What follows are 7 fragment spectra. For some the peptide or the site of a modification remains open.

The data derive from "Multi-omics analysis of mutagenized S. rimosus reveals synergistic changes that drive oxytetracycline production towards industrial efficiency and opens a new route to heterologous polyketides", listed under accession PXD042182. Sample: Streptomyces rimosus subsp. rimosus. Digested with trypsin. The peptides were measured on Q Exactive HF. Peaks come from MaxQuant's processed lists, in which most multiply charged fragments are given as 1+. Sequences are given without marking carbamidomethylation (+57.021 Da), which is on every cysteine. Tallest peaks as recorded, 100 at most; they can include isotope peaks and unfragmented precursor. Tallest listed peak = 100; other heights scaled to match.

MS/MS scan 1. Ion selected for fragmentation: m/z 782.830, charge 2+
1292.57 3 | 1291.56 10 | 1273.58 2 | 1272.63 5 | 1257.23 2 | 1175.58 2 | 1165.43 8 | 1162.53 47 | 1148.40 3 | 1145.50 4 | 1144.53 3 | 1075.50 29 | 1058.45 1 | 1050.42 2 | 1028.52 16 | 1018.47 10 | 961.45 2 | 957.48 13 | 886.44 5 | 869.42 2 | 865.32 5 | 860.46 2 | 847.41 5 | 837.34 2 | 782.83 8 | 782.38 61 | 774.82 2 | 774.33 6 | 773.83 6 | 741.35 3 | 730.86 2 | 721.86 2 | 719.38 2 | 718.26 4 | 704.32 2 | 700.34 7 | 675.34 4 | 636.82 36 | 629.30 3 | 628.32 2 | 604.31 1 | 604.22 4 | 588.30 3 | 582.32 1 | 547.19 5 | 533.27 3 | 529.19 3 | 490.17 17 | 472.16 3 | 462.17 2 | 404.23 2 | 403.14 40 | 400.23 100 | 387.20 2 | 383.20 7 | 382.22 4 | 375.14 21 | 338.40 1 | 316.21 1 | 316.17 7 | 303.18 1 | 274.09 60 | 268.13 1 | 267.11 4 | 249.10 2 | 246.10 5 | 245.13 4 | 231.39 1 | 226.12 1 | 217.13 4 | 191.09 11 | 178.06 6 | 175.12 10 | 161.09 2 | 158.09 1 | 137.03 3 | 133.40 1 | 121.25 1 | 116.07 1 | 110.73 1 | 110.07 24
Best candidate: no confident match

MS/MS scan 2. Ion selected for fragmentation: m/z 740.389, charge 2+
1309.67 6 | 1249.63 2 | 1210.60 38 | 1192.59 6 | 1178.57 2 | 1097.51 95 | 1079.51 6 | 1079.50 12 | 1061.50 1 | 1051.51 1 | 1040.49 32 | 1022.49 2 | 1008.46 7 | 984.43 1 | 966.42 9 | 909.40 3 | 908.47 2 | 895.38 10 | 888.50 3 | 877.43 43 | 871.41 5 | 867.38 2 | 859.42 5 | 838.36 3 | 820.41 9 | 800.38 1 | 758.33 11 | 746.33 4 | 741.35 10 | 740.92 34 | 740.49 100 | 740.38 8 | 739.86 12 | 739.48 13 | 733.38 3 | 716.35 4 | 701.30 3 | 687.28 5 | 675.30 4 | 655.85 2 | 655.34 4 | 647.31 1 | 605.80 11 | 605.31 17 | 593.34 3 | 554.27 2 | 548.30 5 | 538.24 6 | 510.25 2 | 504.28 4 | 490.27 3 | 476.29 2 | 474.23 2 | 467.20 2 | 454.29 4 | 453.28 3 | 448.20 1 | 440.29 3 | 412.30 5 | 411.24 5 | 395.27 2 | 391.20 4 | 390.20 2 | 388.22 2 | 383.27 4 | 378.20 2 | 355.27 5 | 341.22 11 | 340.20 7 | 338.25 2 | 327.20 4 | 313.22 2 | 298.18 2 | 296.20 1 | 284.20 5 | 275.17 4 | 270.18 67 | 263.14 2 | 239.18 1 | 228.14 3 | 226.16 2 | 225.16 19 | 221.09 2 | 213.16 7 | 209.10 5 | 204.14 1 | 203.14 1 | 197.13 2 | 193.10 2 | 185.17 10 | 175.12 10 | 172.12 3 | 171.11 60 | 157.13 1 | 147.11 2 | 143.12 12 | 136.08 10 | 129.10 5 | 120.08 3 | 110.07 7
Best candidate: VAVLGYGSQGHAHAL
Posterior probability: 0.99
Could also be: none found
Fragment ions: 110.07: H immonium, 136.08: Y immonium, 143.12: a2, 171.11: b2, 172.12: b2 isotope, 185.17: int VL-CO, 193.10: int GY-CO, 203.14: y2, 209.10: int HA, 213.16: int VL, 221.09: int GY, 270.18: b3, 284.20: int AVL, 340.20: y3, 341.22: int AVLG, 355.27: a4, 383.27: b4, 391.20: int LGYG, 411.24: y4, 412.30: a5, 440.29: b5, 548.30: y5, 605.31: y6, 605.80: y12++, 655.34: y13++, 716.35: y7-NH3, 733.38: y7, 820.41: y8, 859.42: y9-H2O, 877.43: y9, 1022.49: y10-H2O, 1040.49: y10, 1079.50: y11-H2O, 1097.51: y11, 1192.59: y12-H2O, 1210.60: y12, 1309.67: y13

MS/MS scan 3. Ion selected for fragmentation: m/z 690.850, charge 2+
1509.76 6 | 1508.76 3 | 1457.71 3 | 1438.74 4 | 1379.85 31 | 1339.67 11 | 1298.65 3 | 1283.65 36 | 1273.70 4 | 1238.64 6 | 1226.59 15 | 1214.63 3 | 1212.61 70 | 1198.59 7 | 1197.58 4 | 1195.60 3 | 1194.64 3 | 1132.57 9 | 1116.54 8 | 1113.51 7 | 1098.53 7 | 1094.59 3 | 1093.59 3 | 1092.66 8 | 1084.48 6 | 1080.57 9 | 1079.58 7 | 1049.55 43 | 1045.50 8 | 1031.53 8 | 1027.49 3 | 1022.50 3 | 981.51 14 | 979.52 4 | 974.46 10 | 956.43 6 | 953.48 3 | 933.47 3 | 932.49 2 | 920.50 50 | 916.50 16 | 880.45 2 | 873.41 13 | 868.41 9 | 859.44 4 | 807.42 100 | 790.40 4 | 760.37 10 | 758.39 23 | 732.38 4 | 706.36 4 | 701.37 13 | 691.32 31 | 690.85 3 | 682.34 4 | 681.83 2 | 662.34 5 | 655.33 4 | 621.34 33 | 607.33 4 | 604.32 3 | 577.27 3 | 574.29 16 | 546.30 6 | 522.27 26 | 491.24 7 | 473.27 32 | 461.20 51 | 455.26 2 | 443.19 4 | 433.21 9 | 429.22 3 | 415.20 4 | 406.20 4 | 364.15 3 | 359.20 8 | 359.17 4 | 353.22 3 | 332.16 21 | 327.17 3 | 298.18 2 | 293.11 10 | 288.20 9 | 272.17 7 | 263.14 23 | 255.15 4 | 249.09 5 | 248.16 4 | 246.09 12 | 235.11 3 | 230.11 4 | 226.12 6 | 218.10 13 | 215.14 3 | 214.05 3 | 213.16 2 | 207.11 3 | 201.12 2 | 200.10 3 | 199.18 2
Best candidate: PAYEIWVYSPR
Posterior probability: 0.99
Could also be: none found
Fragment ions: 207.11: int AY-CO, 235.11: int AY, 255.15: y2-NH3, 263.14: int VY, 272.17: y2, 293.11: int YE, 332.16: b3, 359.20: y3, 364.15: int AYE, 406.20: int YEI, 429.22: int EIW, 433.21: a4, 443.19: b4-H2O, 461.20: b4, 522.27: y4, 546.30: a5, 574.29: b5, 604.32: y5-NH3, 621.34: y5, 682.34: precursor-NH3++, 732.38: a6, 760.37: b6, 790.40: y6-NH3, 807.42: y6, 859.44: b7, 920.50: y7, 1022.50: b8, 1031.53: y8-H2O, 1049.55: y8, 1212.61: y9, 1283.65: y10

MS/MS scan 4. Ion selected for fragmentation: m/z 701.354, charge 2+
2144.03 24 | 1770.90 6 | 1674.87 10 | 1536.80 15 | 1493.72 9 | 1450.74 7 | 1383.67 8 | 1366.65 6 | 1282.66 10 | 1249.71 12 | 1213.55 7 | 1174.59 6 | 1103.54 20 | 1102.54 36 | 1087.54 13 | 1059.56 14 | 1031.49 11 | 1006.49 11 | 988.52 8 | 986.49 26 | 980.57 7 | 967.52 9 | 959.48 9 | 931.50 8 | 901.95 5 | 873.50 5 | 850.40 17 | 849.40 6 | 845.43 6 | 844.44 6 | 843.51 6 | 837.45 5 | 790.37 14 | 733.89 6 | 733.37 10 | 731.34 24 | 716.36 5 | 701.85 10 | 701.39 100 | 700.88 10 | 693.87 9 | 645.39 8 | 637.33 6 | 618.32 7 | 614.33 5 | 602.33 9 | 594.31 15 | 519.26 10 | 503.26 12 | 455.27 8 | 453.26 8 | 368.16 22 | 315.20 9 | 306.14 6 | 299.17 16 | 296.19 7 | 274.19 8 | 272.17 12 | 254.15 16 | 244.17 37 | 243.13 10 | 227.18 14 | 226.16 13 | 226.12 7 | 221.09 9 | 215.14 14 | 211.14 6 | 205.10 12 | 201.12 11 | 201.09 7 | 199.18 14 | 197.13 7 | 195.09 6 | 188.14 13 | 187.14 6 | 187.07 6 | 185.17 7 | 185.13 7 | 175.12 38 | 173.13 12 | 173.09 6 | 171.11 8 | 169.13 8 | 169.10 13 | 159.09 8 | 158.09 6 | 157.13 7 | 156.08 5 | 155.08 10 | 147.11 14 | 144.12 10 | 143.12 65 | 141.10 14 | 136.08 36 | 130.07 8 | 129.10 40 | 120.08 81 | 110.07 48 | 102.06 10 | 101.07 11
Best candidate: EAAGLDELVSPSGR isolated at M+1
Posterior probability: 0.60
Could also be: other, 0.40
Fragment ions: 102.06: a1, 158.09: y1-NH3, 173.09: a2, 175.12: y1, 201.09: b2, 503.26: y5, 602.33: y6, 959.48: y9

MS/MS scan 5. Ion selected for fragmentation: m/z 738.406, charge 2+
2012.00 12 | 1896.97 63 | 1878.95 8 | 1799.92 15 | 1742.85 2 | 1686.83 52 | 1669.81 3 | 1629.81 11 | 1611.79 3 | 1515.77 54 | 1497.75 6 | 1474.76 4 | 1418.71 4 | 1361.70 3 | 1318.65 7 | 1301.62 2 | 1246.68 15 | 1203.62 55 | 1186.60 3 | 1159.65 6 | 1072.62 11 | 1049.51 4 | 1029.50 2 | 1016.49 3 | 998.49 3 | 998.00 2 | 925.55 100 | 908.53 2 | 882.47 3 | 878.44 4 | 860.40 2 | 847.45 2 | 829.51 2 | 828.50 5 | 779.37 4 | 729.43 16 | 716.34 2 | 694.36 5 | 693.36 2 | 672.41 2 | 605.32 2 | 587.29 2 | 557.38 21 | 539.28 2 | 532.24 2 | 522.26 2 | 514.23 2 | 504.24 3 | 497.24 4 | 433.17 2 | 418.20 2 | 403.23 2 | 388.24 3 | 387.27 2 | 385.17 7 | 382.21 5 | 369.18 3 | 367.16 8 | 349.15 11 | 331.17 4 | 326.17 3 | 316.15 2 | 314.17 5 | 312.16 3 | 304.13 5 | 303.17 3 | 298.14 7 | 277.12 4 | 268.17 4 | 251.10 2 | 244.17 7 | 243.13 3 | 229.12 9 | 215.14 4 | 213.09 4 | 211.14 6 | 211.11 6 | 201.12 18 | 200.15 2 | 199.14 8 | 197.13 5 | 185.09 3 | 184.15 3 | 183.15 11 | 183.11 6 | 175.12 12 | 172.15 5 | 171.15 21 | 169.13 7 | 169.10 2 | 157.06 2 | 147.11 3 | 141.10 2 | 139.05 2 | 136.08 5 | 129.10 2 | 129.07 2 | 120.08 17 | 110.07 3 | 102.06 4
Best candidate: EVSSFPVGDGIVLR isolated at M+1
Posterior probability: 0.90
Could also be: none found
Fragment ions: 102.06: a1, 120.08: F immonium, 175.12: y1, 201.12: a2, 211.11: b2-H2O, 229.12: b2, 298.14: b3-H2O, 316.15: b3, 369.18: int PVGD, 385.17: b4-H2O, 387.27: y3, 532.24: b5-H2O, 539.28: int PVGDGI, 557.38: y5, 672.41: y6, 729.43: y7, 828.50: y8, 925.55: y9, 1072.62: y10, 1159.65: y11, 1246.68: y12

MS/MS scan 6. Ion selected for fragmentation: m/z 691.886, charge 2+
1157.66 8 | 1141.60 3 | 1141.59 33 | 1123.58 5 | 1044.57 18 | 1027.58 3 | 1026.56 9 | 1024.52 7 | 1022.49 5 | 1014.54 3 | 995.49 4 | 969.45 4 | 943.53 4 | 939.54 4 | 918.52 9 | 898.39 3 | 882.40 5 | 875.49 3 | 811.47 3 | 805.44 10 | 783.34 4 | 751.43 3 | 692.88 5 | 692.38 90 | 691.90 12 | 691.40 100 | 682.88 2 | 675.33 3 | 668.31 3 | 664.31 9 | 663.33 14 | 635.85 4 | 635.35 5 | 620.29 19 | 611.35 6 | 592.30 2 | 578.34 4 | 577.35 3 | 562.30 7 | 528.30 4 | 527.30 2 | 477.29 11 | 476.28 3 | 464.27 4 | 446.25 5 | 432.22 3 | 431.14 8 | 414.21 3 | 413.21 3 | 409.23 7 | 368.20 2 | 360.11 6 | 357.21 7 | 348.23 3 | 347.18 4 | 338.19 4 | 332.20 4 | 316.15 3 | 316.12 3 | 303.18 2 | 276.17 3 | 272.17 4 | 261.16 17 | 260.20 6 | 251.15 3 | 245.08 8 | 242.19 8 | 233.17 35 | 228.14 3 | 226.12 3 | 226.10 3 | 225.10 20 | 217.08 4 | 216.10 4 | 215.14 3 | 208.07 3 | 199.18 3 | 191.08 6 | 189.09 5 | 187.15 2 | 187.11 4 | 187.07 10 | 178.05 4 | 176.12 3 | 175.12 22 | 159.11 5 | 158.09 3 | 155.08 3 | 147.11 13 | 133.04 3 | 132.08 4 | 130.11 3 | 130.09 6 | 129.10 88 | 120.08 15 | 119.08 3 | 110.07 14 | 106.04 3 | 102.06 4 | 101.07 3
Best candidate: AVGVHILPADHPR isolated at M+1
Posterior probability: 0.50
Could also be: other, 0.50
Fragment ions: 110.07: H immonium, 158.09: y1-NH3, 175.12: y1, 176.12: y1 isotope, 228.14: b3, 272.17: y2, 409.23: y3, 464.27: b5, 528.30: y9++, 577.35: b6, 675.33: y6-NH3, 682.88: precursor-NH3++, 805.44: y7, 918.52: y8

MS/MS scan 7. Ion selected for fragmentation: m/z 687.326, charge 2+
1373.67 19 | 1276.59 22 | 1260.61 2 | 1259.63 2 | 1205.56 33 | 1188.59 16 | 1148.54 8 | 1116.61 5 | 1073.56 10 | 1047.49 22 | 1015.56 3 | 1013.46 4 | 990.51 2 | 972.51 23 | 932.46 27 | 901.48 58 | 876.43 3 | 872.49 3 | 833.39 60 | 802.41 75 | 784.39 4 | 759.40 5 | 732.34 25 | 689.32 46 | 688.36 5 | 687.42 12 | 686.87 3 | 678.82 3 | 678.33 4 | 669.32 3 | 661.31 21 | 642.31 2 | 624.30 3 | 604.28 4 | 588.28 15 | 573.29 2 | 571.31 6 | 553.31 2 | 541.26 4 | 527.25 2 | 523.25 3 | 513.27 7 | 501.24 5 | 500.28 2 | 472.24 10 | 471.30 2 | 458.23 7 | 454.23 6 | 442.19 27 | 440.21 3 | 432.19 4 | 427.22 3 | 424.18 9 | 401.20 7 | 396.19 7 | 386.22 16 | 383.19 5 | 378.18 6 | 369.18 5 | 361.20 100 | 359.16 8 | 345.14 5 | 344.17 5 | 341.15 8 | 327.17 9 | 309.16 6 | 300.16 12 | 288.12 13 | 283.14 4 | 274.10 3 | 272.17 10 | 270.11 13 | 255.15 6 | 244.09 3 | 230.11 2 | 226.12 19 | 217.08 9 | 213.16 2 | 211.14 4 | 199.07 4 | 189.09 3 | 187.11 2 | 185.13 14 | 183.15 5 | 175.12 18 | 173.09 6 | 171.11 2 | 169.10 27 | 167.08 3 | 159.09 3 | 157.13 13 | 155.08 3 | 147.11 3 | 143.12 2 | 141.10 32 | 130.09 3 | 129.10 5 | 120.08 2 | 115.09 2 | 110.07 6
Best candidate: PAGTDVTAGGADWR
Posterior probability: 0.99
Could also be: none found
Fragment ions: 141.10: a2, 155.08: int TA-H2O, 159.09: W immonium, 169.10: b2, 173.09: int TA, 175.12: y1, 189.09: int TD-CO, 199.07: int TD-H2O, 217.08: int TD, 226.12: b3, 230.11: int AGT, 244.09: int GAD, 274.10: int GTD, 309.16: b4-H2O, 327.17: b4, 344.17: y2-NH3, 345.14: int AGTD, 361.20: y2, 424.18: b5-H2O, 442.19: b5, 513.27: a6, 523.25: b6-H2O, 541.26: b6, 604.28: y5, 624.30: b7-H2O, 642.31: b7, 661.31: y6, 732.34: y7, 833.39: y8, 932.46: y9, 1013.46: b12, 1047.49: y10, 1148.54: y11, 1205.56: y12, 1276.59: y13